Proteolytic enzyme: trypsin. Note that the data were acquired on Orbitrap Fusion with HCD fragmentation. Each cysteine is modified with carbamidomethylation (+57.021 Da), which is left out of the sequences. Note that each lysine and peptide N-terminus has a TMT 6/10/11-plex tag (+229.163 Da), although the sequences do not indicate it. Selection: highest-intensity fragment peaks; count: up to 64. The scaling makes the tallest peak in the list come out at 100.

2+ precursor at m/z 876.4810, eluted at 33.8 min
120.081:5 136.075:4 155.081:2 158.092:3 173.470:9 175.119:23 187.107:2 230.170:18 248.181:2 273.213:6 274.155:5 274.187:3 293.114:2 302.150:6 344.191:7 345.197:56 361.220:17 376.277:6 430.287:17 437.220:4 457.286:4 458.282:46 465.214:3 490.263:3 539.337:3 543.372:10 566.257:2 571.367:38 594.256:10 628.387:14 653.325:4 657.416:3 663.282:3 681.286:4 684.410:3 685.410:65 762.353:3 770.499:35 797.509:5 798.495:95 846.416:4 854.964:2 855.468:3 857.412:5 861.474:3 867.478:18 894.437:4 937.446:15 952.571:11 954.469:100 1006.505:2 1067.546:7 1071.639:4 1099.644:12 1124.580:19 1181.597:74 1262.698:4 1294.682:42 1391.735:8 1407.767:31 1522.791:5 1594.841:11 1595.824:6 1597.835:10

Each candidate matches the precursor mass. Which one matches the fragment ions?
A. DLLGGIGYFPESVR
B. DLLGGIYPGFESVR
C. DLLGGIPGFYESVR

The answer is C. Totals of matched b and y ions: 18 for A, 18 for B and 22 for C.

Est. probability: 0.99
Ions assigned: 954.469 (y8) | 798.495 (b6) | 1181.597 (y11) | 685.410 (b5) | 345.197 (b1) | 458.282 (b2) | 1294.682 (y12) | 571.367 (b3) | 770.499 (a6) | 1407.767 (y13) | 175.119 (y1) | 1124.580 (y10) | 230.170 (whole tag) | 867.478 (precursor-H2O++) | 361.220 (y3) | 430.287 (a2) | 937.446 (y8-NH3) | 628.387 (b4) | 1099.644 (b9) | 952.571 (b8) | 594.256 (int. PGFYE) | 543.372 (a3) | 1391.735 (b11) | 1067.546 (y9) | 344.191 (y3-NH3) | 302.150 (int. PGF) | 857.412 (y7) | 120.081 (imm F) | 136.075 (imm Y) | 653.325 (y5) | 1262.698 (b10) | 681.286 (int. PGFYES) | 1071.639 (a9) | 465.214 (int. PGFY) | 274.187 (y2) | 158.092 (y1-NH3) | 490.263 (y4) | 657.416 (a5) | 293.114 (int. YE) | 187.107 (int. SV) | 155.081 (int. PG)